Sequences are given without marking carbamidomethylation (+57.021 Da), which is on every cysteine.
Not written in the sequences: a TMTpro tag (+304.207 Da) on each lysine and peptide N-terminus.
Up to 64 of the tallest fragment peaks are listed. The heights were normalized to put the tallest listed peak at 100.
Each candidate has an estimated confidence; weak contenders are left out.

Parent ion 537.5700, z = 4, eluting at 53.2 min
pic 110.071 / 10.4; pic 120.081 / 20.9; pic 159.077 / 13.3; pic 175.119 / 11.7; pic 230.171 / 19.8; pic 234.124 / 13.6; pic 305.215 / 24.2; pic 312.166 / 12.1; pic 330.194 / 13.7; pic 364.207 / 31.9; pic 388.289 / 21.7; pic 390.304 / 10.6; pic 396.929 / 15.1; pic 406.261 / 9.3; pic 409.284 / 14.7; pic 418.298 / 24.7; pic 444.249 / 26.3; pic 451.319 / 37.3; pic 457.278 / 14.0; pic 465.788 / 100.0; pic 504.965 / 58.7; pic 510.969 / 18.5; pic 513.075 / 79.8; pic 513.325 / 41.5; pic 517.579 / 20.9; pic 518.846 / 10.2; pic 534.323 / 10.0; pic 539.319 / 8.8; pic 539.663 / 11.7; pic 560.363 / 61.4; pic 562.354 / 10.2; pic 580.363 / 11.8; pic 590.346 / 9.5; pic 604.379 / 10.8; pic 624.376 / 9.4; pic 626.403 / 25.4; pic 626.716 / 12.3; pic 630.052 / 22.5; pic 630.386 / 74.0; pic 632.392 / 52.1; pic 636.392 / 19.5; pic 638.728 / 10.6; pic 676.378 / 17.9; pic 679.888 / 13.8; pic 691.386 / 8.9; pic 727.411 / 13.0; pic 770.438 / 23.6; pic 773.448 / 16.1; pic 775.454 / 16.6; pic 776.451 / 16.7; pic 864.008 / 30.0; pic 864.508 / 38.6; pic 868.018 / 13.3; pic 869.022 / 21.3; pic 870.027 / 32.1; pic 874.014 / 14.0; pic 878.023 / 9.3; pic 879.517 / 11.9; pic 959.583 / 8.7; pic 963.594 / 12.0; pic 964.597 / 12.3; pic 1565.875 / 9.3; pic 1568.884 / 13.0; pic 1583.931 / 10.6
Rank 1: LWKT(ph)PPREK (prob. 0.99)
Modified residues: phosphorylation on T4 | Formula: C78[13C]21H163N18[15N]6O25P | Precursor mass error: +1.1 ppm | Intensity explained: 32% | Bonds covered: 6 of 8 | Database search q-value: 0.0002 | Protein's organism: Homo sapiens | Observed mass: 2146.251 Da
Marked peaks: 451.32 is y1; 580.36 is y2; 465.79 is y5²⁺; 418.30 is b1; 604.38 is b2; 518.85 is b3²⁺; 562.35 is y2-H2O; 457.28 is y5-NH3²⁺; 560.36 is b4-H3PO4²⁺; 775.45 is b7-H2O²⁺; 390.30 is a1; 513.08 is precursor-H3PO4⁴⁺; 305.22 is intact tag; 513.33 is precursor-H3PO4⁴⁺ iso1

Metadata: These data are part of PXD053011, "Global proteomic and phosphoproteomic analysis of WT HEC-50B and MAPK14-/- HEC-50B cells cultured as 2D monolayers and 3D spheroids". organism=Homo sapiens. Experimental condition: strain: HEC-50B; material: cells; time: 12 days culture; extract: phosphopeptides (Fe-NTA enrichment); mixed conditions: wild type and MAPK14 knockout, 2D monolayer and 3D spheroid; fraction: 1. Proteins were proteolysed with trypsin. Mass spectrometer: Orbitrap Exploris 480. Fragmentation method: HCD.